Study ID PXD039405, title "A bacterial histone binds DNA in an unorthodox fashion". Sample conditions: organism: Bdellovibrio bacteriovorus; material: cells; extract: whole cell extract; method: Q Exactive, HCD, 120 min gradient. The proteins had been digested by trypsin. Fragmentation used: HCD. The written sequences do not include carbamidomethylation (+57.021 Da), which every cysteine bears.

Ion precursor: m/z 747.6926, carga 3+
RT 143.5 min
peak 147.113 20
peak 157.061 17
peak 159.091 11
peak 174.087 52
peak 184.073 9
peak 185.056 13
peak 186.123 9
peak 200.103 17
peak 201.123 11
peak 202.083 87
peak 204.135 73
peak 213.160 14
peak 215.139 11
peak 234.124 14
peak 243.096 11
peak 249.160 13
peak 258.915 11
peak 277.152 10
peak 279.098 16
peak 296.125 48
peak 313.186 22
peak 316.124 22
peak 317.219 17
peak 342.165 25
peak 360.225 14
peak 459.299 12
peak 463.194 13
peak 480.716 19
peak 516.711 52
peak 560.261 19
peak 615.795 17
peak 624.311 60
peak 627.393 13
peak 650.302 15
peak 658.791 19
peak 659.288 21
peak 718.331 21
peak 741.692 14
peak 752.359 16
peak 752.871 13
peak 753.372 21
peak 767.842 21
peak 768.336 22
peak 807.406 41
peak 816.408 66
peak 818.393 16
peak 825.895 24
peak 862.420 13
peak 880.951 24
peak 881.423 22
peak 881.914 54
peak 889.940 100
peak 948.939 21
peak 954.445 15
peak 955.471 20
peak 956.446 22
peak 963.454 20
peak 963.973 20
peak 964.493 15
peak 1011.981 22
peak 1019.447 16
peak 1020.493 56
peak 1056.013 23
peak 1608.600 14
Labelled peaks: -
Potential peptides: unidentified